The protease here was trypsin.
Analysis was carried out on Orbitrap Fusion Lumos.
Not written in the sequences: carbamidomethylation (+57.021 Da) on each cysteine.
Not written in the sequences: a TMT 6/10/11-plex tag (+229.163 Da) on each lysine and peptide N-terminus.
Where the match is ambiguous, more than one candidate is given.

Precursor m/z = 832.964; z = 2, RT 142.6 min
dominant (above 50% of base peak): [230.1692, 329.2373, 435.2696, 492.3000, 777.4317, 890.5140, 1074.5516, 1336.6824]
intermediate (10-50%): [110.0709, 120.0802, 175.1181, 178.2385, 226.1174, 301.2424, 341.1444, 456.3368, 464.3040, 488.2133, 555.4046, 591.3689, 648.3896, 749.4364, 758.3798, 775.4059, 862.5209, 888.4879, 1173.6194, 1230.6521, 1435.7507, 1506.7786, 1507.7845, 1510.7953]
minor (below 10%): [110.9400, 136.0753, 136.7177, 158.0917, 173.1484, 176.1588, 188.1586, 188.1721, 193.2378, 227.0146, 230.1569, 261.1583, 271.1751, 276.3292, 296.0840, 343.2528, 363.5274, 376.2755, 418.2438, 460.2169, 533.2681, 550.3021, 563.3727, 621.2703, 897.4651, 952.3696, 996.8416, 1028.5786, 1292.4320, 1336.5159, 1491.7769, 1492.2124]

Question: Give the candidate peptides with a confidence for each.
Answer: VYVGELPQDFLR
Estimated probability: 0.99

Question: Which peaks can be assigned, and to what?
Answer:
- 175.12: y1+
- 435.27: y3+
- 775.41: y6+
- 888.49: y7+
- 1074.55: y9+
- 1173.62: y10+
- 1336.68: y11+
- 329.24: b1+
- 492.30: b2+
- 591.37: b3+
- 648.39: b4+
- 777.43: b5+
- 890.51: b6+
- 1230.65: b9+
- 158.09: y1-NH3+
- 271.18: y2-NH3+
- 418.24: y3-NH3+
- 533.27: y4-NH3+
- 758.38: y6-NH3+
- 301.24: a1+
- 464.30: a2+
- 563.37: a3+
- 749.44: a5+
- 862.52: a6+
- 226.12: internal PQ
- 261.16: internal FL
- 341.14: internal PQD
- 488.21: internal PQDF
- 120.08: immonium F
- 136.08: immonium Y
- 230.17: tag ion

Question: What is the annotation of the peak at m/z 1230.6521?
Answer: The peak at m/z 1230.6521 is b9+: the first 9 residues (VYVGELPQD), charge 1+.

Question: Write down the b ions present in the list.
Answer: b1, b2, b3, b4, b5, b6 and b9.

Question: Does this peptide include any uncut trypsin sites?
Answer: Zero missed sites.